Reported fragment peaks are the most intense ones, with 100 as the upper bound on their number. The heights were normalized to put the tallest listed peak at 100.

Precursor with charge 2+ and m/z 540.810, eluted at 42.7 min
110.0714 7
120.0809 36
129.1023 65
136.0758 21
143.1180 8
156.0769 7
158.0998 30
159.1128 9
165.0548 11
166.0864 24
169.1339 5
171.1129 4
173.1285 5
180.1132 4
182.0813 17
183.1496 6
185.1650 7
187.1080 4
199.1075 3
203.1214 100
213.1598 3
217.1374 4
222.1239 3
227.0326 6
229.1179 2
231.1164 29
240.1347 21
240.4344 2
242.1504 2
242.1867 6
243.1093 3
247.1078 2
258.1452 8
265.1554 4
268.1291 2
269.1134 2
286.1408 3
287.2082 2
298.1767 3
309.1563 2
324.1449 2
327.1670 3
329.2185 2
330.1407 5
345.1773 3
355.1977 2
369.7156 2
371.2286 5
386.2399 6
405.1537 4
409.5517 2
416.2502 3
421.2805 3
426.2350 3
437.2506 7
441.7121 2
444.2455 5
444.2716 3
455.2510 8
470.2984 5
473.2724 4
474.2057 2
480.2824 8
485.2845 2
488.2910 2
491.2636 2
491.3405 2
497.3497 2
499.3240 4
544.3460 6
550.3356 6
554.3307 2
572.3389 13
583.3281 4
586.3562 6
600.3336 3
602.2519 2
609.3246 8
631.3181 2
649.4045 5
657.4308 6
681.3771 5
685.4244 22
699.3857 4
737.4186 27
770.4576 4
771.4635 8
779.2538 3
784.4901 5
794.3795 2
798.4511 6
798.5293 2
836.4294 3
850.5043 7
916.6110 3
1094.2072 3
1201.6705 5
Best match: MVIKEKSVF
Estimated confidence: 99%
Modifications: none; Chemical formula: C50H85N11O13S; Backbone bonds with an ion: 6 of 8; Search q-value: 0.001; Source protein: SWI/SNF-related matrix-associated actin-dependent regulator of chromatin subfamily A member 1 (SMARCA1, P28370); Residues: 292-300; Neutral mass: 1079.605 Da
Assigned peaks:
a2	203.1214
imm. F	120.0809
b2	231.1164
y6	737.4186
y1	166.0864
y5	609.3246
y4	480.2824
y7	850.5043
int KEK	386.2399
b7-H2O	798.4511
int IKE	371.2286
int EKSV	444.2455
int VIKE	470.2984
y2	265.1554
b5-H2O	583.3281
int IKEK	499.3240
int KEKS	473.2724
int EKS-H2O	327.1670
int EKS	345.1773

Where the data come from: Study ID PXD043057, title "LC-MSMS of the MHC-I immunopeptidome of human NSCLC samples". Sampled organism(s): Homo sapiens. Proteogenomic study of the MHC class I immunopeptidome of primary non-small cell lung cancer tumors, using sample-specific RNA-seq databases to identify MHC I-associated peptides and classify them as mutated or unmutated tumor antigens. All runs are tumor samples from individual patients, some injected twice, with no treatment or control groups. Sample details: material: lung tumor tissue; clinical group: non-small cell lung carcinoma; extract: MHC class I immunoprecipitation (W6/32), eluted peptides. The peptides went into the measurement without being digested by a protease. What were the spectra measured on? orbitrap.